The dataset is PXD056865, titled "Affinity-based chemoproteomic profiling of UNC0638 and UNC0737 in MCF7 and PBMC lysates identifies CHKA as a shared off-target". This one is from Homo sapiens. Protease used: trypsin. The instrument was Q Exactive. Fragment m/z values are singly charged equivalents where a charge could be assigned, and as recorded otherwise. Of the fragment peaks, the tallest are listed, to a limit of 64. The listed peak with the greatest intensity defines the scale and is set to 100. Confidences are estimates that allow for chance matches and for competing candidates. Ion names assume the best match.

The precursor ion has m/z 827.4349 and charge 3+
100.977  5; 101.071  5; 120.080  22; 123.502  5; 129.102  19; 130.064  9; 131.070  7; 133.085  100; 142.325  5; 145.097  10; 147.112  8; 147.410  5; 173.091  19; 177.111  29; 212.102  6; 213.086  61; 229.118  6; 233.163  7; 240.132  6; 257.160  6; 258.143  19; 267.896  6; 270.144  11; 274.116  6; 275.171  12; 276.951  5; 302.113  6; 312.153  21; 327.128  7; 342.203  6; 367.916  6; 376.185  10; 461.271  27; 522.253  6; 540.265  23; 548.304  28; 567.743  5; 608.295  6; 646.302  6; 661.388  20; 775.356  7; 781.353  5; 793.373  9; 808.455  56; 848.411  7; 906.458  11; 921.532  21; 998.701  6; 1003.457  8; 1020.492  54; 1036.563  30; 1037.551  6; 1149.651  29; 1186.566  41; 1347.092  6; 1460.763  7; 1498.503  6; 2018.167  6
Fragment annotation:
147.11: y1 +K
275.17: y2 +Q
461.27: y4 +SV
548.30: y5 +S
661.39: y6 +I
808.46: y7 +F
921.53: y8 +I
1036.56: y9 +D
1149.65: y10 +L
173.09: b2 +TA
646.30: b6
793.37: b7 +F
906.46: b8 +L
1020.49: b9 +N
129.10: y1-H2O
257.16: y2-H2O
258.14: y2-NH3
775.36: b7-H2O
1003.46: b9-NH3
145.10: a2
212.10: int NP
213.09: int PD
229.12: int LD
312.15: int PDV
327.13: int NPD
342.20: int LDI
376.19: int DFL
540.27: int PDVLD
101.07: imm Q
120.08: imm F
Ranked matches:
#1 TATKEDFLNPDVLDIFISSVQK (high, 99%)
Theoretical neutral mass: 2479.2846 Da
Cleavages seen: 14 of 21
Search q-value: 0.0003
Precursor neutral mass: 2479.283 Da
Order taken from the database: T1-A2, T3-D6, P10-V12, S19-V20